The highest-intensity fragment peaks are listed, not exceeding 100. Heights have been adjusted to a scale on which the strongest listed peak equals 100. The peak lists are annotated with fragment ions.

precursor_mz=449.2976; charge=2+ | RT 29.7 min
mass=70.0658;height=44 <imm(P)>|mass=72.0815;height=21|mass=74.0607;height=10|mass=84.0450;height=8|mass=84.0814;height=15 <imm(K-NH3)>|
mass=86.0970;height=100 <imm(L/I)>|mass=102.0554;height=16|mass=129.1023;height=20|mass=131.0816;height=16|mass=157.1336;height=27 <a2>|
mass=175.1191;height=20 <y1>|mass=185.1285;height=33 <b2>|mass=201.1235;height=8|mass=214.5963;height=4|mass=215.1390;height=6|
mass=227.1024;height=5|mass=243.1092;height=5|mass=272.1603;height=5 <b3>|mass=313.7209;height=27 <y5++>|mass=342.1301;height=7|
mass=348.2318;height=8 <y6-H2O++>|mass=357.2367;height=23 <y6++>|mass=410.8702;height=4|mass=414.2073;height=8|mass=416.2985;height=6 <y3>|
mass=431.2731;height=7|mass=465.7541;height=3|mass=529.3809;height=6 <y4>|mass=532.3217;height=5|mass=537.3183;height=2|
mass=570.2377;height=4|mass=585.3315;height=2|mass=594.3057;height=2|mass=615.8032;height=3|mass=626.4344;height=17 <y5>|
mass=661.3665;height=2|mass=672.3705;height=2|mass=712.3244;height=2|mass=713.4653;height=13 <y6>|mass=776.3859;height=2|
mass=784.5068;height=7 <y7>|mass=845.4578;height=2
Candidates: {"LASPLLKR": "99%"}
Matched intensity: 67%; Bonds covered: 6 of 7; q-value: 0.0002; Taxon: Mus musculus; Precursor neutral mass: 896.581 Da; Residues the ladder does not order: L6-K7
Likely also present: IPEDLDETAGRK/3 at m/z 448.57, with 431.27: y4, 532.32: y5, 661.37: y6, 776.39: y7

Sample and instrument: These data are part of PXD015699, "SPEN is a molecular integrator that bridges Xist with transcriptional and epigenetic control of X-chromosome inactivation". The analysed material came from Mus musculus. The sample: material: nuclear extract; extract: GFP-trap immunoprecipitate. Digested with trypsin. Spectra were acquired by HCD fragmentation; the instrument was Q Exactive HF-X.